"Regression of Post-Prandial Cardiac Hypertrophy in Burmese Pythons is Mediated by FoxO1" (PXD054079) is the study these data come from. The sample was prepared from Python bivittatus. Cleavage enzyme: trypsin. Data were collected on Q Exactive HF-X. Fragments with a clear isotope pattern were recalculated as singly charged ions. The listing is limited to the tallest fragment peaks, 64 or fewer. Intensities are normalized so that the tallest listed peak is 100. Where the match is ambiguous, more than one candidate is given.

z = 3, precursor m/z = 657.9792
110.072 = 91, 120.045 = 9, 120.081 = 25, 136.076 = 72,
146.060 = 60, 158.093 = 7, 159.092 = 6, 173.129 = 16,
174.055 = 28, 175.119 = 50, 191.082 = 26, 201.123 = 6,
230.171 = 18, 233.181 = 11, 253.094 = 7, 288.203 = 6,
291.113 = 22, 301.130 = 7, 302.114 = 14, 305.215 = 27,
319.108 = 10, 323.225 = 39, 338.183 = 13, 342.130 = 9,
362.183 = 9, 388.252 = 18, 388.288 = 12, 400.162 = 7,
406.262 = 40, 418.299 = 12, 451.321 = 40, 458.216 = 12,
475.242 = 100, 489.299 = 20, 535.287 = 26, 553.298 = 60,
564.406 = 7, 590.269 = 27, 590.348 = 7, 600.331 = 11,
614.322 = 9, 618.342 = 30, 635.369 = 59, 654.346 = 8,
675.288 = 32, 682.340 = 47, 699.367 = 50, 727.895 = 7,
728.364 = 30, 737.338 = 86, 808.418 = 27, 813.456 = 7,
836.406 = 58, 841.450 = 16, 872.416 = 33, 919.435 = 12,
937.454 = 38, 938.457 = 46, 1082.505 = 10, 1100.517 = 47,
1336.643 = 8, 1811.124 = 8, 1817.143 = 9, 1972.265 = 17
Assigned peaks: 175.119: y1; 338.183: y2; 475.242: y3; 590.269: y4; 737.338: y5; 836.406: y6; 937.454: y7; 1100.517: y8; 406.262: b1; 553.298: b2; 682.340: b3; 872.416: b4; 158.093: y1-NH3; 458.216: y3-NH3; 919.435: y7-H2O; 1082.505: y8-H2O; 489.299: b2-CH4SO; 535.287: b2-H2O; 618.342: b3-CH4SO; 808.418: b4-CH4SO; 654.346: a3; 173.129: internal TV-CO; 201.123: internal TV; 253.094: internal DH; 301.130: internal HY; 400.162: internal FDH; 110.072: immonium H; 120.081: immonium F; 136.076: immonium Y; 159.092: immonium W; 305.215: whole tag; 938.457: y7 M+1
Peptide matches:
1. [+304.2071]-TM[+15.9949]EW[+3.9949]YTVFDHYR	0.90
Modified residues: a TMTpro tag on the N-terminus, oxidation on M2 and oxidation to kynurenine on W4 | Molecular formula: C84[13C]7H127N19[15N]2O26S | Calculated monoisotopic mass: 1970.9157 Da | Precursor mass error: +0.0 ppm | From protein: Myosin-binding protein C, cardiac-type (LOC103059827, A0A9F2QZM3) | Residues: 421-432 | Precursor neutral mass: 1970.916 Da